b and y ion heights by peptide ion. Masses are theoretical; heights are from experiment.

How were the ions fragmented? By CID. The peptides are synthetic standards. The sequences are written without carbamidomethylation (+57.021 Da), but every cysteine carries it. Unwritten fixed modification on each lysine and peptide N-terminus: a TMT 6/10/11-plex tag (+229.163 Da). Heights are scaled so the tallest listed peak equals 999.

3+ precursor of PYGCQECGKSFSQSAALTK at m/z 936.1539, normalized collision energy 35
376.276: 768 (y1)
477.323: 384 (y2)
490.286: 154 (b2)
517.806: 38 (y8 2+)
547.308: 77 (b3)
590.407: 346 (y3)
661.445: 577 (y4)
707.338: 154 (b4)
732.482: 307 (y5)
769.878: 577 (b9 2+)
813.394: 423 (b10 2+)
819.514: 461 (y6)
835.397: 269 (b5)
841.996: 461 (y12 2+)
886.929: 807 (b11 2+)
922.011: 577 (y13 2+)
947.572: 115 (y7)
964.440: 230 (b6)
986.532: 192 (y14 2+)
994.474: 653 (b13 2+)
1034.604: 307 (y8)
1037.990: 577 (b14 2+)
1050.562: 154 (y15 2+)
1073.509: 884 (b15 2+)
1109.027: 999 (b16 2+)
1124.470: 115 (b7)
1130.577: 154 (y16 2+)
1159.088: 384 (y17 2+)
1165.569: 538 (b17 2+)
1181.673: 423 (y9)
1216.093: 307 (b18 2+)
1240.619: 230 (y18 2+)
1268.705: 269 (y10)

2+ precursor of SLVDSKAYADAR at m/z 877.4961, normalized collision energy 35
246.156: 70 (y2)
317.202: 40 (b1)
361.183: 20 (y3)
430.286: 50 (b2)
432.220: 20 (y4)
529.355: 40 (b3)
544.839: 20 (b6 2+)
555.809: 250 (y8 2+)
595.283: 40 (y5)
644.382: 500 (b4)
661.890: 20 (b8 2+)
662.857: 10 (y10 2+)
666.321: 30 (y6)
697.408: 10 (b9 2+)
719.399: 20 (y11 2+)
731.414: 20 (b5)
754.922: 110 (b10 2+)
790.440: 20 (b11 2+)
1023.578: 20 (y7)
1088.672: 20 (b6)
1110.610: 440 (y8)
1159.709: 30 (b7)
1225.637: 80 (y9)
1322.772: 20 (b8)
1324.706: 50 (y10)
1393.809: 40 (b9)
1437.790: 20 (y11)
1508.836: 999 (b10)
1579.873: 50 (b11)

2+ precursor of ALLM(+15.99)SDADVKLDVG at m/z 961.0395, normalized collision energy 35
301.207: 74 (b1)
414.291: 111 (b2)
527.375: 111 (b3)
674.411: 37 (b4)
759.934: 111 (b10 2+)
760.477: 185 (y5)
761.443: 37 (b5)
816.476: 111 (b11 2+)
859.545: 296 (y6)
873.989: 999 (b12 2+)
876.470: 148 (b6)
923.523: 296 (b13 2+)
1045.609: 185 (y8)
1062.534: 185 (b8)
1161.602: 74 (b9)
1247.668: 74 (y10)
1394.703: 37 (y11)

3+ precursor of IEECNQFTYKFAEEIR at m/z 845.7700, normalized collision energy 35
288.203: 160 (y2)
343.254: 70 (b1)
417.246: 50 (y3)
472.297: 100 (b2)
546.288: 20 (y4)
561.329: 30 (y7 2+)
601.339: 110 (b3)
617.325: 60 (y5)
642.861: 50 (y8 2+)
693.385: 50 (y9 2+)
761.370: 60 (b4)
764.394: 90 (y6)
766.919: 40 (y10 2+)
830.948: 130 (y11 2+)
875.413: 50 (b5)
886.458: 190 (b10 2+)
887.970: 40 (y12 2+)
959.992: 100 (b11 2+)
967.985: 160 (y13 2+)
995.511: 130 (b12 2+)
1003.472: 70 (b6)
1032.507: 180 (y14 2+)
1060.032: 410 (b13 2+)
1097.028: 260 (y15 2+)
1121.652: 50 (y7)
1124.553: 999 (b14 2+)
1150.540: 40 (b7)
1181.095: 210 (b15 2+)
1251.588: 20 (b8)
1284.715: 40 (y8)
1385.763: 40 (y9)
1532.831: 40 (y10)

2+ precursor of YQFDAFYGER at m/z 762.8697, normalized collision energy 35
361.183: 20 (y3)
393.234: 100 (b1)
521.292: 110 (b2)
524.246: 40 (y4)
668.361: 50 (b3)
671.315: 30 (y5)
742.352: 999 (y6)
783.387: 879 (b4)
854.425: 140 (b5)
857.379: 60 (y7)
1001.493: 220 (b6)
1004.447: 120 (y8)
1132.506: 150 (y9)
1164.556: 120 (b7)
1221.578: 40 (b8)
1350.620: 160 (b9)

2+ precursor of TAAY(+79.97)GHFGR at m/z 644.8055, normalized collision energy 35
232.140: 270 (y2)
258.638: 40 (y4 2+)
287.148: 180 (y5 2+)
331.218: 609 (b1)
379.209: 579 (y3)
402.255: 729 (b2)
408.663: 50 (y6 2+)
444.182: 170 (y7 2+)
455.705: 659 (b6 2+)
473.292: 539 (b3)
479.700: 70 (y8 2+)
516.268: 480 (y4)
529.239: 440 (b7 2+)
557.750: 769 (b8 2+)
573.289: 689 (y5)
716.322: 300 (b4)
773.343: 300 (b5)
816.319: 490 (y6)
887.356: 819 (y7)
910.402: 629 (b6)
958.393: 999 (y8)
1057.471: 430 (b7)
1114.492: 669 (b8)

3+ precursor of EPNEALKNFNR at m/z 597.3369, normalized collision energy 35
175.119: 20 (y1)
359.213: 260 (b1)
436.230: 20 (y3)
454.269: 30 (y5 2+)
456.266: 10 (b2)
510.811: 30 (y6 2+)
546.330: 280 (y7 2+)
550.273: 40 (y4)
570.308: 60 (b3)
610.851: 30 (y8 2+)
620.869: 140 (b7 2+)
667.873: 20 (y9 2+)
677.890: 170 (b8 2+)
699.351: 200 (b4)
716.399: 999 (y10 2+)
751.424: 120 (b9 2+)
770.388: 80 (b5)
808.446: 340 (b10 2+)
883.472: 30 (b6)
907.531: 20 (y5)
1020.615: 10 (y6)

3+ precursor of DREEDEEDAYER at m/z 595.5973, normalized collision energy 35
175.119: 50 (y1)
251.153: 40 (b2 2+)
304.162: 20 (y2)
315.674: 40 (b3 2+)
345.197: 70 (b1)
380.195: 130 (b4 2+)
437.709: 999 (b5 2+)
456.191: 20 (y7 2+)
467.225: 70 (y3)
501.298: 20 (b2)
502.230: 170 (b6 2+)
513.704: 30 (y8 2+)
538.262: 569 (y4)
566.751: 120 (b7 2+)
578.225: 180 (y9 2+)
624.265: 709 (b8 2+)
630.341: 20 (b3)
653.289: 160 (y5)
659.783: 360 (b9 2+)
720.797: 120 (y11 2+)
741.315: 250 (b10 2+)
759.383: 20 (b4)
782.332: 110 (y6)
805.836: 280 (b11 2+)
874.410: 30 (b5)
911.374: 280 (y7)
1026.401: 60 (y8)
1155.444: 10 (y9)
1318.560: 20 (b9)